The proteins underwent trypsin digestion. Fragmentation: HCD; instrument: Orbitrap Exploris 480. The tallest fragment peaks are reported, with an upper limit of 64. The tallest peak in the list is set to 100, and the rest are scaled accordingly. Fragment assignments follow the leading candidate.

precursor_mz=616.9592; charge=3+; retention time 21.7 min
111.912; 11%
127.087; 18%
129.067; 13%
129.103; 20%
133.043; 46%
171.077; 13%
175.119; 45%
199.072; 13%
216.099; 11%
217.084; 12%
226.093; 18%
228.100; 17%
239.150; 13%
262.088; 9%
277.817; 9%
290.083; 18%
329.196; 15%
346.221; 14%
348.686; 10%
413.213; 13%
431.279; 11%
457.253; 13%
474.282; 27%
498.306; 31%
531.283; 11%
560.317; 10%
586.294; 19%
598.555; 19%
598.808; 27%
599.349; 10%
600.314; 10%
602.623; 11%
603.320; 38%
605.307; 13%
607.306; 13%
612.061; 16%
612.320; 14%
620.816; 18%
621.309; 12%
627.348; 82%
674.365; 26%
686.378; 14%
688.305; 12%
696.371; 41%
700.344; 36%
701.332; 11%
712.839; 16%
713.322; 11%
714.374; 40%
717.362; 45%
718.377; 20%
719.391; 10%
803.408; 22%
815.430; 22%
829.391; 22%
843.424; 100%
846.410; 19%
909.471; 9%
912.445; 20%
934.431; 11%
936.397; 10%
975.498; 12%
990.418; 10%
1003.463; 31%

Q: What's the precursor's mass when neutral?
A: 1847.856 Da [(m/z − 1.00728) × 3].

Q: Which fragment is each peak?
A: Imm-C(cam) 133.043, y1+ 175.119, internal ES-H2O 199.072, internal ES 217.084, b2-NH3+ 239.150, internal EC(+57.02)-CO 262.088, internal EC(+57.02) 290.083, y2-NH3+ 329.196, y2+ 346.221, b6-H2O++ 348.686, b7-H2O++ 413.213, y3-NH3+ 457.253, y3+ 474.282, b4+ 498.306, y4-NH3+ 586.294, a5+ 599.349, y4+ 603.320, b5+ 627.348, b11++ 688.305, b6-H2O+ 696.371, y5-NH3+ 700.344, b6+ 714.374, y5+ 717.362, a7+ 815.430, y6-NH3+ 829.391, b7+ 843.424, y6+ 846.410, b8+ 1003.463

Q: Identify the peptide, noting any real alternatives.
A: VRELESEC(+57.02)ENEQK(+43.01)R (fairly high, 90%)